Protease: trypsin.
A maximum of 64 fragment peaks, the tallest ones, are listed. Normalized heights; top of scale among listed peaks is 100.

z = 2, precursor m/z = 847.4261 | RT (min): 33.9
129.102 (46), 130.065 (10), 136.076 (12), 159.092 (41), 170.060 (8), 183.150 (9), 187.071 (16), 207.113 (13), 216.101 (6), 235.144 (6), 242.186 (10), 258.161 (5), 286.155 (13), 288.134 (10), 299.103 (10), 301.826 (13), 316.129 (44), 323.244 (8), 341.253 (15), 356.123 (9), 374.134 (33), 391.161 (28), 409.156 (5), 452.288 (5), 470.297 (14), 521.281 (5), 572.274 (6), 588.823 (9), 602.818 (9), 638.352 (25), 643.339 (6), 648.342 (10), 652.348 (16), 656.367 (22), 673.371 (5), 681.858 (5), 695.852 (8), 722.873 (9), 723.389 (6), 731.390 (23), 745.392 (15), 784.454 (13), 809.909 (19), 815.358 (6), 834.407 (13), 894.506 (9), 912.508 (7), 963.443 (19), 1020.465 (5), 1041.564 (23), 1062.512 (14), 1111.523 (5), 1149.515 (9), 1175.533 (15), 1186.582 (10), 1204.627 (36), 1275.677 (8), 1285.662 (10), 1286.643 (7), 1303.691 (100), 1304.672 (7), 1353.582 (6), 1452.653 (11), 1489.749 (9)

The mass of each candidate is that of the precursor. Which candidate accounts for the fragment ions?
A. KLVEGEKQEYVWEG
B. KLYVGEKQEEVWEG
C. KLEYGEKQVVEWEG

A; KLVEGEKQEYVWEG. Looking at matched b and y ions, we get 18 for A, 10 for B and 8 for C.

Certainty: confident
Assignments: Imm-Y 136.076 | Imm-W 159.092 | y2-H2O+ 187.071 | b2+ 242.186 | int(VW-CO) 258.161 | int(VW) 286.155 | int(WE-CO) 288.134 | int(WE) 316.129 | b3-H2O+ 323.244 | b3+ 341.253 | y3+ 391.161 | b4-H2O+ 452.288 | b4+ 470.297 | b9++ 521.281 | b10++ 602.818 | b6-H2O+ 638.352 | b11-H2O++ 643.339 | b11++ 652.348 | b6+ 656.367 | b12++ 745.392 | b7+ 784.454 | b13++ 809.909 | b8-H2O+ 894.506 | b8+ 912.508 | y8-H2O+ 1020.465 | b9+ 1041.564 | y9-H2O+ 1149.515 | b10+ 1204.627 | b11-H2O+ 1285.662 | b11-NH3+ 1286.643 | b11+ 1303.691 | y11+ 1353.582 | y12+ 1452.653 | b12+ 1489.749